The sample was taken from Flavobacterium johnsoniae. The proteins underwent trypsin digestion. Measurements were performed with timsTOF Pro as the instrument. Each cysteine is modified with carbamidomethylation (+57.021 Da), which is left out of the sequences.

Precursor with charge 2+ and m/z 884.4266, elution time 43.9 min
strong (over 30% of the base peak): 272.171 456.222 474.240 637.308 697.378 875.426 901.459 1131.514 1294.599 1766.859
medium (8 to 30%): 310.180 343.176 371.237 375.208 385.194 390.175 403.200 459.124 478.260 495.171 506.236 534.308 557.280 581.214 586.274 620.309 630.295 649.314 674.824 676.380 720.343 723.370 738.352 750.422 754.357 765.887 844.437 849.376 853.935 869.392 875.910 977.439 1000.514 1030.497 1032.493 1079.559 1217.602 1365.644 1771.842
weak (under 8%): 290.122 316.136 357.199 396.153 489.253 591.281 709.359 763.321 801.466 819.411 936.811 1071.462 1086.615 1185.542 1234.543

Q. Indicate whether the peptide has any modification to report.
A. None.

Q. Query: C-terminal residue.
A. Arginine (R).

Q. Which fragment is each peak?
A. y2 = 272.171, b3 = 290.122, y3 = 371.237, a4 = 375.208, b4-H2O = 385.194, b4 = 403.200, b5-H2O = 456.222, b5 = 474.240, y4 = 534.308, y9-H2O++ = 557.280, b6 = 637.308, y11-NH3++ = 674.824, y5 = 697.378, b7-H2O = 720.343, b7 = 738.352, y6 = 844.437, b8-H2O = 849.376, parent-H2O++ = 875.426, parent-NH3++ = 875.910, y7 = 901.459, y8 = 1030.497, b10 = 1071.462, b11 = 1234.543, y10 = 1294.599, y11 = 1365.644

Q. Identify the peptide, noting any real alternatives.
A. MASIAYTEGFYYVPR
How sure: confident

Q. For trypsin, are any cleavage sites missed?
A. No, none.

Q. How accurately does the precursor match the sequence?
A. Calculated m/z: 884.4242; error: +2.7 ppm.

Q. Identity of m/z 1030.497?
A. m/z 1030.497 is labelled y8, which refers to the last 8 residues (EGFYYVPR), charge 1+.

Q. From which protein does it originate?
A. DNA polymerase III subunit alpha (BKM63_07510, A0A1J7CME5), residues 380 to 394.